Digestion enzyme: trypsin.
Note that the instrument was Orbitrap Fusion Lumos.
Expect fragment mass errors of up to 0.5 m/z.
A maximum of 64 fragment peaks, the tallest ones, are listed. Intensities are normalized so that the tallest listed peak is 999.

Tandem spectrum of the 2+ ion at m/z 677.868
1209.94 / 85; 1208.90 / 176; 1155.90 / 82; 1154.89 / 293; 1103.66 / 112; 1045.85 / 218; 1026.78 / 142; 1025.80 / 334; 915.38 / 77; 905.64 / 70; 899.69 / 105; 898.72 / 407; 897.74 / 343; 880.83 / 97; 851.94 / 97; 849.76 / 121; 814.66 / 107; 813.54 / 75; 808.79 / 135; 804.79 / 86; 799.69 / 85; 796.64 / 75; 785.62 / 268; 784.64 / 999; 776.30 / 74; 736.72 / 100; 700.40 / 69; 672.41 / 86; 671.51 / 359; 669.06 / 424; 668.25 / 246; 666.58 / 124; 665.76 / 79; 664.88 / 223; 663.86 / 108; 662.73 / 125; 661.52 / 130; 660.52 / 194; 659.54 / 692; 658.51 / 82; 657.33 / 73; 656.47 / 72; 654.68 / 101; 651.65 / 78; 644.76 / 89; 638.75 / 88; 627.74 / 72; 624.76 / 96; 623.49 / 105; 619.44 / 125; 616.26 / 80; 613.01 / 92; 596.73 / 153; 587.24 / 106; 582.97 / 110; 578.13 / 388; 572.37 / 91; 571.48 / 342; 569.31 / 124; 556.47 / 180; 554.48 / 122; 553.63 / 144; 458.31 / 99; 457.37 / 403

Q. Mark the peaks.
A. y3 +FYK 457.37 | y4 +V 556.47 | y5 +D 671.51 | y6 +L 784.64 | y7 +L 897.74 | y8 +Q 1025.80 | y9 +E 1154.89 | y9(2+) 578.13 | b5 571.48 | b7 +LD 799.69 | b8 +V 898.72 | b9 +F 1045.85 | b10 +Y 1208.90 | b6-H2O 666.58 | prec-H2O(2+) 669.06 | y3 isotope 458.31 | b5 isotope 572.37 | y5 isotope 672.41 | y6 isotope 785.62 | b8 isotope 899.69 | y8 isotope 1026.78 | y9 isotope 1155.90 | b10 isotope 1209.94

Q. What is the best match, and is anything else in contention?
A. SLEQLLDVFYK
Confidence in the match: firm
Not ruled out: n/a

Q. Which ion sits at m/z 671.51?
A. m/z 671.51 corresponds to y5, i.e. the last 5 residues (DVFYK), charge 1+.

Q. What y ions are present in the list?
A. y3, y4, y5, y6, y7, y8 and y9.

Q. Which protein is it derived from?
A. alpha-L-fucosidase (SELMODRAFT_112167, D8S9E9), residues 290 to 300 (not unique: other genes encoding it, 16).